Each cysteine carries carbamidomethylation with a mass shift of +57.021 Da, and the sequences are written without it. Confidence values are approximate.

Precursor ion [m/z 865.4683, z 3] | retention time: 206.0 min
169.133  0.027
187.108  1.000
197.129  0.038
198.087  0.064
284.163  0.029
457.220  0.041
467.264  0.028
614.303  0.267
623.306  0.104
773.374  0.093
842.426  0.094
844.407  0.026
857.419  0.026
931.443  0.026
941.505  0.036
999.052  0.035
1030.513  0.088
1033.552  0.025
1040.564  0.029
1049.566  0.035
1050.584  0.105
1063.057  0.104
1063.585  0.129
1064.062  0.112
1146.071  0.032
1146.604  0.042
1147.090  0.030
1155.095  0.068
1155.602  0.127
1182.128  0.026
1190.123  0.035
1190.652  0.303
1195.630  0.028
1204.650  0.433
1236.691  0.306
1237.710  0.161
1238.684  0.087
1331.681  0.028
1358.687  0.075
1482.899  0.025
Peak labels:
187.108 y2 +PA
842.426 y8
941.505 y9 +V
1040.564 y10 +V
1236.691 y12 +PV
773.374 b7
844.407 b8 +A
931.443 b9 +S
1030.513 b10 +V
623.306 b12^2 +NT
1358.687 b13 +L
1063.057 b20^2
1155.095 b22^2 +PS
1204.650 b23^2 +V
457.220 b9-18^2
614.303 b12-18^2
1146.604 b22-17^2
1195.630 b23-18^2
169.133 PV-28 internal
197.129 PV internal
1155.602 b22^2 isotope
Candidates, best first:
1. ERTLSADASVNTLPVVVSREPSVPA - 99%
Precursor mass error: +4.6 ppm | Species: Homo sapiens | Measured neutral mass: 2593.383 Da

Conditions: The biological material was derived from Homo sapiens. Experimental condition: material: colorectal tissue, microdissected cells (FFPE); clinical group: adenoma. The fragments were produced by HCD.